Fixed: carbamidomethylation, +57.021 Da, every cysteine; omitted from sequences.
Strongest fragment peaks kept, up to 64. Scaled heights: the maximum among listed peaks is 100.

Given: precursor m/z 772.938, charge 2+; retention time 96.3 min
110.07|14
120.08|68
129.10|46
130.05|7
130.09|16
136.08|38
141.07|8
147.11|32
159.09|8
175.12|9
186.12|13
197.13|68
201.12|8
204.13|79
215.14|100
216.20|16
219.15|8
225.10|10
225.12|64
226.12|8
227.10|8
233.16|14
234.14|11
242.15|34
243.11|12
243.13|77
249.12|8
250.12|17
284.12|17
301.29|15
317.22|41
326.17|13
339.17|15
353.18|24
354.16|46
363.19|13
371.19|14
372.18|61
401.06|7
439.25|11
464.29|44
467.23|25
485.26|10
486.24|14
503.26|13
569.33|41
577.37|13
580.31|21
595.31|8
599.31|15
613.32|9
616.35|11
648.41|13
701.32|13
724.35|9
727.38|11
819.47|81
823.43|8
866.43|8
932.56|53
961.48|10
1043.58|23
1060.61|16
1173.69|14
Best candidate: ELELQIGNALFIGK
Confidence: 0.99
Mods: none
Protein: Thyroxine-binding globulin (SERPINA7, P05543)
Protein's organism: Homo sapiens
Order not fixed by the main ion series: E1-L2, G7-N8
Peaks accounted for:
110.07|14 (?)
120.08|68 (F immonium)
129.10|46 (y1-H2O)
130.05|7 (?)
130.09|16 (y1-NH3)
136.08|38 (?)
141.07|8 (?)
147.11|32 (y1)
159.09|8 (?)
175.12|9 (?)
186.12|13 (y2-H2O)
197.13|68 (?)
201.12|8 (?)
204.13|79 (y2)
215.14|100 (a2)
216.20|16 (?)
219.15|8 (?)
225.10|10 (?)
225.12|64 (b2-H2O)
226.12|8 (?)
227.10|8 (?)
233.16|14 (?)
234.14|11 (?)
242.15|34 (int LQ)
243.11|12 (int GNA)
243.13|77 (b2)
249.12|8 (?)
250.12|17 (?)
284.12|17 (?)
301.29|15 (?)
317.22|41 (y3)
326.17|13 (?)
339.17|15 (?)
353.18|24 (int ELQ-H2O)
354.16|46 (b3-H2O)
363.19|13 (?)
371.19|14 (int ELQ)
372.18|61 (b3)
401.06|7 (?)
439.25|11 (?)
464.29|44 (y4)
467.23|25 (?)
485.26|10 (b4)
486.24|14 (?)
503.26|13 (?)
569.33|41 (?)
577.37|13 (y5)
580.31|21 (?)
595.31|8 (b5-H2O)
599.31|15 (?)
613.32|9 (b5)
616.35|11 (?)
648.41|13 (y6)
701.32|13 (?)
724.35|9 (?)
727.38|11 (?)
819.47|81 (y8)
823.43|8 (?)
866.43|8 (?)
932.56|53 (y9)
961.48|10 (?)
1043.58|23 (y10-NH3)
1060.61|16 (y10)
1173.69|14 (y11)

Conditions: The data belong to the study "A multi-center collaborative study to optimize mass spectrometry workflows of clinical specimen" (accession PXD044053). The sample was obtained from Homo sapiens. For digestion, trypsin was used. The data were collected using HCD fragmentation.